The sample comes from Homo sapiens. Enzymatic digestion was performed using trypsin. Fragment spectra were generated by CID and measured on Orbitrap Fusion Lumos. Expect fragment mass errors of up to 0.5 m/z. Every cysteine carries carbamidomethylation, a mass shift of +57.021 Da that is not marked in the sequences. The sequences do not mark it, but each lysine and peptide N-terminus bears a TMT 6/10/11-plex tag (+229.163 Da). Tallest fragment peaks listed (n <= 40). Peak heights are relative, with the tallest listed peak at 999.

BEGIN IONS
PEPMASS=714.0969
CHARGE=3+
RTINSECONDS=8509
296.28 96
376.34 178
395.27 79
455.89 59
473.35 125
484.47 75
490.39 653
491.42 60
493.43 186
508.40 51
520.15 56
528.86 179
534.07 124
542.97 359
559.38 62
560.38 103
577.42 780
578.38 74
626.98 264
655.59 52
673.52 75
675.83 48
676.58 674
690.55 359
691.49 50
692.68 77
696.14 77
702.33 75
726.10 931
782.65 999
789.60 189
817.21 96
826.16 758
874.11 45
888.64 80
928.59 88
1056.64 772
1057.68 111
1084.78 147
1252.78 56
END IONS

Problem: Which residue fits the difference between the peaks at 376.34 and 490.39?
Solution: Between the peaks lies a gap of 114.05, matching asparagine (N), for which the residue mass is 114.04.

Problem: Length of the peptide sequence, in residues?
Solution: A total of 17 residues.

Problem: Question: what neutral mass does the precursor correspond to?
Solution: 2139.269 Da [(m/z − 1.00728) × 3].

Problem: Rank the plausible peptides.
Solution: PTTLNTAGAPVVVISNK
ID confidence: very strong

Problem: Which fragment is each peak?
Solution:
* 782.65 = b14++
* 726.10 = b13++
* 577.42 = y3+
* 1056.64 = b9+
* 826.16 = b15++
* 676.58 = b12++
* 490.39 = y2+
* 542.97 = y8++
* 690.55 = y4+
* 626.98 = b11++
* 789.60 = y5+
* 493.43 = b8++
* 528.86 = b9++
* 376.34 = y1+
* 1084.78 = y8+
* 473.35 = y2-NH3+
* 534.07 = y8-H2O++
* 1057.68 = b9+ iso1
* 560.38 = y3-NH3+
* 817.21 = b15-H2O++
* 928.59 = b7+
* 888.64 = y6+
* 395.27 = y5++
* 484.47 = b8-H2O++
* 673.52 = y4-NH3+
* 559.38 = y3-H2O+
* 491.42 = y2+ iso1
* 1252.78 = b11+
* 691.49 = y4+ iso1
* 874.11 = b16-H2O++

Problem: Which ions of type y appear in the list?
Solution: y1, y2, y3, y4, y5, y6 and y8.

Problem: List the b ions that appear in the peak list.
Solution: b7, b8, b9, b11, b12, b13, b14 and b15.

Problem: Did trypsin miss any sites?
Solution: No missed cleavages.

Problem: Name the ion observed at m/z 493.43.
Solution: Peak at m/z 493.43, assigned b8++: the first 8 residues (PTTLNTAG), charge 2+.